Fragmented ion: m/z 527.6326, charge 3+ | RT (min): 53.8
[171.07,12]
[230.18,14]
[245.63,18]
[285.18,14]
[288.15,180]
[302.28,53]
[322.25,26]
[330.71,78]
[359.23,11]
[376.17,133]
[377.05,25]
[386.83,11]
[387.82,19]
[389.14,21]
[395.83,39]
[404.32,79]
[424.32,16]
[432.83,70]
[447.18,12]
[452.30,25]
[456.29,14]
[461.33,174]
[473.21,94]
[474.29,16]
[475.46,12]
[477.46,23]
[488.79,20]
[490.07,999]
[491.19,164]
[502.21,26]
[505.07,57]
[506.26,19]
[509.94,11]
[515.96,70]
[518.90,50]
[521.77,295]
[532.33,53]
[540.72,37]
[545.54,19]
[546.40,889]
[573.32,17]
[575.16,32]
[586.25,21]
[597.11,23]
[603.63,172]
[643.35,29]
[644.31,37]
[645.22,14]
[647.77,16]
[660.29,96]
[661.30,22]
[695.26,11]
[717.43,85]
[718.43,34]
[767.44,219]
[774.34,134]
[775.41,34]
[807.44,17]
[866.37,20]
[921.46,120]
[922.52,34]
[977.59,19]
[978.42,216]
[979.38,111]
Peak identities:
  376.17 y_1
  302.28 y_3++
  660.29 y_4
  330.71 y_4++
  404.32 y_5++
  432.83 y_6++
  717.43 b_5
  774.34 b_6
  921.46 b_7
  461.33 b_7++
  978.42 b_8
  546.40 b_9++
  473.21 y_2-NH3
  643.35 y_4-NH3
  452.30 b_7-H2O++
  490.07 y_2 or b_8++
  603.63 b_10++ or y_3
  521.77 precursor-H2O+++
  377.05 y_1 M+1
  474.29 y_2-NH3 M+1
  661.30 y_4 M+1
  718.43 b_5 M+1
  775.41 b_6 M+1
  922.52 b_7 M+1
  979.38 b_8 M+1
Candidate sequences: {"[TMT6plex]-GMEGIGFGINK[TMT6plex]": "99%"}
Formula: C65[13C]8H119N15[15N]2O19S
Mass error: -2.4 ppm
Explained intensity: 74%
Bonds covered: 6 of 10
Protein match: Heterogeneous nuclear ribonucleoprotein M (HNRNPM, P52272)
Position in protein: 335-345
Protein's organism: Homo sapiens
Peptide ends: one end was not made by the enzyme

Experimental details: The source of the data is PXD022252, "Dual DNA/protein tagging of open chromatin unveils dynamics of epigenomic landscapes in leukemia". Sampled organism(s): Homo sapiens. Sample conditions: material: nuclear lysate; extract: streptavidin enrichment of biotin-tagged chromatin proteins. The protease here was trypsin. The spectra come from LTQ Orbitrap, and fragmentation was by CID. Low-resolution MS/MS; allow 0.5 m/z on fragment masses.